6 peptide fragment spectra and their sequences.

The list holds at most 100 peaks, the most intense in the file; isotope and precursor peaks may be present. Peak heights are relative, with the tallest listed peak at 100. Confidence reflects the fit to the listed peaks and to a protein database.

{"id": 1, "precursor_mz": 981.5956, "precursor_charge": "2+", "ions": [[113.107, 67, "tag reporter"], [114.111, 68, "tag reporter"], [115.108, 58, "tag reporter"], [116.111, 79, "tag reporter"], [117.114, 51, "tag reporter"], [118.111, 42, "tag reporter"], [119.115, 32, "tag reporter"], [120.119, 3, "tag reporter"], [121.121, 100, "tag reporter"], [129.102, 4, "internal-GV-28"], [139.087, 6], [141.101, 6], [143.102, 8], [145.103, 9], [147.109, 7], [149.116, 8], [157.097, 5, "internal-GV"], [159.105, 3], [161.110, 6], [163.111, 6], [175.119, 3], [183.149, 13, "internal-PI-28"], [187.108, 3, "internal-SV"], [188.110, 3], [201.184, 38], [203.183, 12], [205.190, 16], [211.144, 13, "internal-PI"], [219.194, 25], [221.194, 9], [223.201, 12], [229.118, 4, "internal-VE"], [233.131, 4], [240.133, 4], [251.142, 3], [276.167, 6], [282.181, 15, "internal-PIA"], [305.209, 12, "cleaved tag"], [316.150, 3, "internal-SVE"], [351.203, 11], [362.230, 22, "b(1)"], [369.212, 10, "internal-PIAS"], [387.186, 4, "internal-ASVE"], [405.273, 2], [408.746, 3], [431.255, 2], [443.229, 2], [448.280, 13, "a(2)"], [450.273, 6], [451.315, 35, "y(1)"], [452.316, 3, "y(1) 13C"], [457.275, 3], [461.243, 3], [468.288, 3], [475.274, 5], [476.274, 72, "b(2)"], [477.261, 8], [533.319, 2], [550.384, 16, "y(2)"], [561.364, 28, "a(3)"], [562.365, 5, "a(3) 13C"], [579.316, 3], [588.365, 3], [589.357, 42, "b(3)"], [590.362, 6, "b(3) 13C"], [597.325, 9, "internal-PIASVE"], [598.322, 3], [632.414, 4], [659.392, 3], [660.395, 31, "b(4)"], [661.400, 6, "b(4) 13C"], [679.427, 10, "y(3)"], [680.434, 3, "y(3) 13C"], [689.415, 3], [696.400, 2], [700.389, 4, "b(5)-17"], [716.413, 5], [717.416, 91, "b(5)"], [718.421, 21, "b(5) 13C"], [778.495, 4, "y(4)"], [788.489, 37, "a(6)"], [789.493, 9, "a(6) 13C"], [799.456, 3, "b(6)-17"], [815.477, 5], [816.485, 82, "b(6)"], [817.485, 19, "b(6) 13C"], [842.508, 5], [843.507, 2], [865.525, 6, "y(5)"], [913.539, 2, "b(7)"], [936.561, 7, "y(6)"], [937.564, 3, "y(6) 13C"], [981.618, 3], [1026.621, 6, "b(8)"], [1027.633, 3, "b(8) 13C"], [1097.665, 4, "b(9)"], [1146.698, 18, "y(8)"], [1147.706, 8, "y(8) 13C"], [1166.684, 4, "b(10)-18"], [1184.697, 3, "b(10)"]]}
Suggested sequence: [+304.2054]-GNIAGVPIASVEVK[+304.2054]
Chance of being right: 0.99
Runners-up: none close
Share of listed intensity explained: 81%

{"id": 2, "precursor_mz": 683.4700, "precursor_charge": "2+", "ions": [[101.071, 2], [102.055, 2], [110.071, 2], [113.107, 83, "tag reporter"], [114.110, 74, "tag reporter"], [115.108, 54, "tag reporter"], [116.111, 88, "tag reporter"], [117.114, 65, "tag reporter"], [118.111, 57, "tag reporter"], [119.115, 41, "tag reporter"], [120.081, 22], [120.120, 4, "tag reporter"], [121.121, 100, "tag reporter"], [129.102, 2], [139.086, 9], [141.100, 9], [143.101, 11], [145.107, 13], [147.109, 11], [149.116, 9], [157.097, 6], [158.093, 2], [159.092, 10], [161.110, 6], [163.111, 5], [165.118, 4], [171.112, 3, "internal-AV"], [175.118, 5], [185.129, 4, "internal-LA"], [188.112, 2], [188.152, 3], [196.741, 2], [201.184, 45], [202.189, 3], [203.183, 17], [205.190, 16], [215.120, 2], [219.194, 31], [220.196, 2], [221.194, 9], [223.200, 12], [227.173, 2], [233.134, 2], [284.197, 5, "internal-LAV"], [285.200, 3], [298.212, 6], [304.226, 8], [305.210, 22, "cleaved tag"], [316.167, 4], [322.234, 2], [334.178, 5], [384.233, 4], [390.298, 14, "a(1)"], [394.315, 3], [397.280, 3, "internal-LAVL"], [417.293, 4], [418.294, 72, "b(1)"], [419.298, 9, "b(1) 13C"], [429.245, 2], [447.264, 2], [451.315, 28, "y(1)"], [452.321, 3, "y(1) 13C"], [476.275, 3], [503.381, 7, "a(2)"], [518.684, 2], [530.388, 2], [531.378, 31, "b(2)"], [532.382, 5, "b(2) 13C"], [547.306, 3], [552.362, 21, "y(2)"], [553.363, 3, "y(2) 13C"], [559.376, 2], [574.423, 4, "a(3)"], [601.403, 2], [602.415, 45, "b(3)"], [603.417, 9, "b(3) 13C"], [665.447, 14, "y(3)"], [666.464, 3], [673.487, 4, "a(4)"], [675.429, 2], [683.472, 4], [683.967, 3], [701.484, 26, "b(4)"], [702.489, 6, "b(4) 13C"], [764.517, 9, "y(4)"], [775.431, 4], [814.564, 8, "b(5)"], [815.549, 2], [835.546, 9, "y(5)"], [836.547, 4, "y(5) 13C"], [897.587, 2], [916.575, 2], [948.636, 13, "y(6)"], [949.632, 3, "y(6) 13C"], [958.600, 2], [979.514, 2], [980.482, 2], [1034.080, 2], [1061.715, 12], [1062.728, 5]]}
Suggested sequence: [+304.2054]-LLAVLTK[+304.2054]
Chance of being right: 0.99
Runners-up: none close
Share of listed intensity explained: 71%

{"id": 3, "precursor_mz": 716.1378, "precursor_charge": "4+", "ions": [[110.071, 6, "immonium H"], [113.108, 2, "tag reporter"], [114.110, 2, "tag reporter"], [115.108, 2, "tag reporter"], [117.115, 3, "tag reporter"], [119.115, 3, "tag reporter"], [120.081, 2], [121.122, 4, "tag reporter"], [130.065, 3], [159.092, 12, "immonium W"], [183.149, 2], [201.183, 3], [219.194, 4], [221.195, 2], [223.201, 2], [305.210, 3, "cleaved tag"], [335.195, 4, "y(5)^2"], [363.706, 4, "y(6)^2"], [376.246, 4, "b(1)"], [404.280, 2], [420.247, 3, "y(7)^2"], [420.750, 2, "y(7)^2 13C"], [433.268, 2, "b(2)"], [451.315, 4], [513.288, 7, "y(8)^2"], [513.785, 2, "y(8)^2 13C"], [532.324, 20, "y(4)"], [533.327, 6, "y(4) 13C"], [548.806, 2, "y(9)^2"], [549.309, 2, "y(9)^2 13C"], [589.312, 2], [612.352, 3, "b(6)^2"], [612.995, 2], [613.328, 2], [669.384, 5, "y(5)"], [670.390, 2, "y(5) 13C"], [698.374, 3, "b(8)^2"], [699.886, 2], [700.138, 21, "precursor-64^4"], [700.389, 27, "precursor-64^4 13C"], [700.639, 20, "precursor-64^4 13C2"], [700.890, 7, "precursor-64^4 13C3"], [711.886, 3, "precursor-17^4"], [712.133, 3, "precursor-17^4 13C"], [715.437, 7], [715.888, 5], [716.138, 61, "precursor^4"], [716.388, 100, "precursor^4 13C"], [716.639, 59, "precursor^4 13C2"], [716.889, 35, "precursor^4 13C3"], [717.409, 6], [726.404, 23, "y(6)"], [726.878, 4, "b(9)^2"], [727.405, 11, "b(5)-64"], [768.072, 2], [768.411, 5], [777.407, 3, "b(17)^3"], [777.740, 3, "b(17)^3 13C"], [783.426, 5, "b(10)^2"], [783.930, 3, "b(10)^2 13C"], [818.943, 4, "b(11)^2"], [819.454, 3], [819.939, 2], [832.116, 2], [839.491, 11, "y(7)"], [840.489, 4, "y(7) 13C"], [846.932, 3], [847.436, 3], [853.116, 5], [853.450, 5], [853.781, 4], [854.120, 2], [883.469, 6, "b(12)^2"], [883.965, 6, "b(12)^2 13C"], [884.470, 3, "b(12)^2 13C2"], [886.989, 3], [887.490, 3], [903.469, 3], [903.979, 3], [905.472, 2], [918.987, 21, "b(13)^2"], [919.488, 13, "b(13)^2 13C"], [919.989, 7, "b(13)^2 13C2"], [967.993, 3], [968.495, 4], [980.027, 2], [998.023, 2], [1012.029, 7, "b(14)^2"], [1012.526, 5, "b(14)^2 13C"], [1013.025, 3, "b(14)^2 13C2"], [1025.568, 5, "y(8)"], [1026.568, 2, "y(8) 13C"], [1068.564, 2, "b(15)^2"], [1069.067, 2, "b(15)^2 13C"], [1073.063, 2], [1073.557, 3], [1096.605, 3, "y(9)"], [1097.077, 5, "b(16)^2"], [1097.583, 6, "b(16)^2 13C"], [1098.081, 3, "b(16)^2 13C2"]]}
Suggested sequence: [+304.2054]-AGPM[+15.9949]NK[+304.2054]GDGIAEAWLGHPIFR
Chance of being right: 0.99
Runners-up: none close
Share of listed intensity explained: 84%

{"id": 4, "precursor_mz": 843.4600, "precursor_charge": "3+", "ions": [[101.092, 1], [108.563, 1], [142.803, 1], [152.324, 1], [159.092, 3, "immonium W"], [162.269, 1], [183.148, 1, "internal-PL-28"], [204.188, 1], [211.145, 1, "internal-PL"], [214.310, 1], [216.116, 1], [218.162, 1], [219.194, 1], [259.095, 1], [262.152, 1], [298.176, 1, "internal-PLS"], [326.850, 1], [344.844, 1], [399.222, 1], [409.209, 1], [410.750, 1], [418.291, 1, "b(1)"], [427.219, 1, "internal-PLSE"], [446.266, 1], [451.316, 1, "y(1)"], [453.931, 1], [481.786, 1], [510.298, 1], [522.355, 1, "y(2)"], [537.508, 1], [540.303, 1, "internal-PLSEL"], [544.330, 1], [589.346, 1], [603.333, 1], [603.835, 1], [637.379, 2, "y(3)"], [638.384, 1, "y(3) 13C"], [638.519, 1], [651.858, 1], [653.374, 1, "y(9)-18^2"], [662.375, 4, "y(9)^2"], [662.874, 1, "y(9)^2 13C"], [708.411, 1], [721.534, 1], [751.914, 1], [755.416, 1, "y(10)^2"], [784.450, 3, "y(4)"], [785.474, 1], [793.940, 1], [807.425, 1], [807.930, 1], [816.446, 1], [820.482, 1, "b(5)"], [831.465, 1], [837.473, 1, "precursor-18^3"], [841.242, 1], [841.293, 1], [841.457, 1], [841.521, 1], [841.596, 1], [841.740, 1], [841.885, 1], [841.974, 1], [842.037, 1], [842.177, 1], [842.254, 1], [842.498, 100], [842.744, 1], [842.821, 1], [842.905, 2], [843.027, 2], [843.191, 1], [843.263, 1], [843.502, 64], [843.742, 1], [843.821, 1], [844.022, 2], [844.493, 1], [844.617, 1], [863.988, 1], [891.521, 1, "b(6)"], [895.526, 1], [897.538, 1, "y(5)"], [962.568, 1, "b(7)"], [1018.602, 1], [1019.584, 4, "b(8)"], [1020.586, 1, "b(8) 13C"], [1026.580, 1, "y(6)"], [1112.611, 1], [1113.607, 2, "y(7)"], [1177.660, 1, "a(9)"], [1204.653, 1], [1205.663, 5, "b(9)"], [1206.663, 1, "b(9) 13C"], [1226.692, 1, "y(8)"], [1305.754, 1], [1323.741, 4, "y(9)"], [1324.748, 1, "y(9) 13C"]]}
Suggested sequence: [+304.2054]-LAM[+15.9949]LAAAGWPLSELFDAK[+304.2054]
Chance of being right: 0.90
Runners-up: none close
Share of listed intensity explained: 17%

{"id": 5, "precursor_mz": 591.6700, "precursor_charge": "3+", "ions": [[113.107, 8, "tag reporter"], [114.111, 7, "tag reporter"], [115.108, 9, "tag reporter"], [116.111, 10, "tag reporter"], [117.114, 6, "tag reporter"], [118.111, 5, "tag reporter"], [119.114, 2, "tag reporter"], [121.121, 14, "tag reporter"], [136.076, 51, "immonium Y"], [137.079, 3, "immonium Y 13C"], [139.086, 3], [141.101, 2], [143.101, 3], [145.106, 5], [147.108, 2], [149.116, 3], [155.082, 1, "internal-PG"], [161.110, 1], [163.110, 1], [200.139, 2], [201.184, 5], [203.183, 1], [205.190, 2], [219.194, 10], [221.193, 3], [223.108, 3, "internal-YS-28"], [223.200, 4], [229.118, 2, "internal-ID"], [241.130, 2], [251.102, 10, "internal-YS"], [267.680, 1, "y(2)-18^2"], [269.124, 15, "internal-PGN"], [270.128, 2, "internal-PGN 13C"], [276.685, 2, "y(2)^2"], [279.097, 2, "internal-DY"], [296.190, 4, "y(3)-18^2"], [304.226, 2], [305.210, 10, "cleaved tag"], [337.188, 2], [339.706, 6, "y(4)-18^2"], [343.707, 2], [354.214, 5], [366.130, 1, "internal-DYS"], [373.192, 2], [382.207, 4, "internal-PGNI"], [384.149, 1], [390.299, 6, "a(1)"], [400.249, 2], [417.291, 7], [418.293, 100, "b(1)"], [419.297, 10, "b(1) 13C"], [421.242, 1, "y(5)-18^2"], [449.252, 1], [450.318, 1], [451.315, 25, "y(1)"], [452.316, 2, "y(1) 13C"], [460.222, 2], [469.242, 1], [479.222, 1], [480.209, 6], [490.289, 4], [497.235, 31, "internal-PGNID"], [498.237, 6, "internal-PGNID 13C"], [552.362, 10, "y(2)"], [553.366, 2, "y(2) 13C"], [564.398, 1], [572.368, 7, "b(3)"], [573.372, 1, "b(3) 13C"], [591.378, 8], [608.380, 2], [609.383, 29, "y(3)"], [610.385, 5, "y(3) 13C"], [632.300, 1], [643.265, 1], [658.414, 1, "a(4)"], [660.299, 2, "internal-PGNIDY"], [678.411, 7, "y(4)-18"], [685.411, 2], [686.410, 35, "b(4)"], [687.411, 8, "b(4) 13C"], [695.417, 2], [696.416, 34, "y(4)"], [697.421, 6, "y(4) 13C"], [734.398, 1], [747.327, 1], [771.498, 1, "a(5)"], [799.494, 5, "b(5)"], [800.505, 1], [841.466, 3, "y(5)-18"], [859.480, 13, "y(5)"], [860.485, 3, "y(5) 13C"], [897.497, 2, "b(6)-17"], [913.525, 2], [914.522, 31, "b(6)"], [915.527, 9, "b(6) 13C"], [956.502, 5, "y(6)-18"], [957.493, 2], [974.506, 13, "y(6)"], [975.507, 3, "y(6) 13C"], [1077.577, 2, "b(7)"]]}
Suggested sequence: [+304.2054]-LPGNIDYSGTK[+304.2054]
Chance of being right: 0.99
Runners-up: none close
Share of listed intensity explained: 84%

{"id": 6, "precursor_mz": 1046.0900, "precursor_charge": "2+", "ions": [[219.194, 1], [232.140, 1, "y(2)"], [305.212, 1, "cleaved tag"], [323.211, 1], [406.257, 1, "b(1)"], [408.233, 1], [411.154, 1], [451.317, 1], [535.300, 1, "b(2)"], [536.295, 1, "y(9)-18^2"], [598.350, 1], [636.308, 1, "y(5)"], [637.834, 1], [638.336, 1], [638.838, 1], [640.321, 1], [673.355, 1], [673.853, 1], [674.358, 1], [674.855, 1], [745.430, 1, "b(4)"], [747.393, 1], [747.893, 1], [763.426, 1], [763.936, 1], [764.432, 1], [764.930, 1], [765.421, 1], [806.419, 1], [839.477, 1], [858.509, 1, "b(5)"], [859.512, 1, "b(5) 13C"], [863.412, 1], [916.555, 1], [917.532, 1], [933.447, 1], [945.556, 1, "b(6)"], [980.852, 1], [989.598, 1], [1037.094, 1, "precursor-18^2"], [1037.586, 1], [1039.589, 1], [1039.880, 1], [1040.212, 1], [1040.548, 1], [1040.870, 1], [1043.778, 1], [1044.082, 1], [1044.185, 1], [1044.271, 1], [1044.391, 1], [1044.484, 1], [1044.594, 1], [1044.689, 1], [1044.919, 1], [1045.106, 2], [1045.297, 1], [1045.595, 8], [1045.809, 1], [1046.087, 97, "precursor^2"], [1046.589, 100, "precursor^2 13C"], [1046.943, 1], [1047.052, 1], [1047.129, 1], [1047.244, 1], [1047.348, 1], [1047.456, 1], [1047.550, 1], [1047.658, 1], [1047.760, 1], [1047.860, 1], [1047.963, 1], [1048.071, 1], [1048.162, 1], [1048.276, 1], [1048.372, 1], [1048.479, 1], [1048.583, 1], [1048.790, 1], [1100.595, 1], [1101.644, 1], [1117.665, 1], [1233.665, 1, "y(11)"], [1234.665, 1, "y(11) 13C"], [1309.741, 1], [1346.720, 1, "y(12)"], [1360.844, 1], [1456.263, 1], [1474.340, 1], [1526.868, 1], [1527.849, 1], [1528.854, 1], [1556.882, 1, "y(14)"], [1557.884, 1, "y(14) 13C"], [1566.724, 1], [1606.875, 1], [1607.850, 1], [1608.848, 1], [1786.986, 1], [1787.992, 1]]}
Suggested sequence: [+304.2054]-TEPILSGLLQVFQEGR
Chance of being right: 0.90
Runners-up: none close
Share of listed intensity explained: 83%

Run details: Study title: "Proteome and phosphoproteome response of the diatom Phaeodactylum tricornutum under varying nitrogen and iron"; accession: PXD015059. Species: Phaeodactylum tricornutum. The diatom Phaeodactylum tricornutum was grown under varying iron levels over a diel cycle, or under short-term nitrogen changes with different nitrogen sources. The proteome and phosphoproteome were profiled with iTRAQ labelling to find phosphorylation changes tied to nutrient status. Digested with trypsin. Recorded on LTQ Orbitrap Velos.